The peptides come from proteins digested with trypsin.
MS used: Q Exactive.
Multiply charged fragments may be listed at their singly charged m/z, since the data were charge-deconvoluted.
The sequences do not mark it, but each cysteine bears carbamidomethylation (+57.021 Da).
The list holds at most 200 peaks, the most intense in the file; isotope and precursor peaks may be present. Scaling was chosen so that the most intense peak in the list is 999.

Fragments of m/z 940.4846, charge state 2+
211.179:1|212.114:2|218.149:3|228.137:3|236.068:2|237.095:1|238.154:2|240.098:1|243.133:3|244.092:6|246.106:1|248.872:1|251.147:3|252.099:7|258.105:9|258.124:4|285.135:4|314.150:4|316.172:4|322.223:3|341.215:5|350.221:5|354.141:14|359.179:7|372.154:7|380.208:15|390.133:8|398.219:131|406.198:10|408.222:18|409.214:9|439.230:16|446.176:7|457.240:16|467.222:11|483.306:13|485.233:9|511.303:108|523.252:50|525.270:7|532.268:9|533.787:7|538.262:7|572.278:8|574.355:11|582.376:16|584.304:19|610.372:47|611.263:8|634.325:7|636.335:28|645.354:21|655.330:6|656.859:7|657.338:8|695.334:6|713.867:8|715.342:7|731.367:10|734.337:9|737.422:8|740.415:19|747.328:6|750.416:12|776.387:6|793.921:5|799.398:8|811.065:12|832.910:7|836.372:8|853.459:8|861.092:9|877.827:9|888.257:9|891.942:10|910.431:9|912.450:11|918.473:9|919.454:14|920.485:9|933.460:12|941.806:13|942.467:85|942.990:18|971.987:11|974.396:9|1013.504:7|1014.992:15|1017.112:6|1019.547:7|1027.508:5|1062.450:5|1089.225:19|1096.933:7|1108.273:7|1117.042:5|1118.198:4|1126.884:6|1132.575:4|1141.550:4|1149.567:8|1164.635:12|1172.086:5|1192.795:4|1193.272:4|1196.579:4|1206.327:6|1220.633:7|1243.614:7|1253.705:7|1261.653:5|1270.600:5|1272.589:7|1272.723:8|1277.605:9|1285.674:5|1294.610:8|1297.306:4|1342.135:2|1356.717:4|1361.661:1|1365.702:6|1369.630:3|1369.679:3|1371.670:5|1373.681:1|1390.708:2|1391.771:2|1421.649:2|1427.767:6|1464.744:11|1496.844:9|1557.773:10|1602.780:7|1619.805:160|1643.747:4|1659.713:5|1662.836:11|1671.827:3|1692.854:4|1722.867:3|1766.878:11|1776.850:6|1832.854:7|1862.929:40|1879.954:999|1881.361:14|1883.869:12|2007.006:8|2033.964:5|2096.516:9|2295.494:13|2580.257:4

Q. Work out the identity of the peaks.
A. y4 (408.222), y5 (523.252), y6 (636.335), y7 (799.398), y9 (1027.508), y10 (1141.550), y11 (1270.600), y15 (1766.878), b3 (398.219), b4 (511.303), b5 (610.372), b7 (853.459), b13 (1619.805), y13-H2O (1464.744), b3-H2O (380.208), b13-NH3 (1602.780), a4 (483.306), a5 (582.376), precursor (1879.954), int(HIV) (350.221)

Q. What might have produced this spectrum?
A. IFHIVENDLYIDFGGK, probability 99%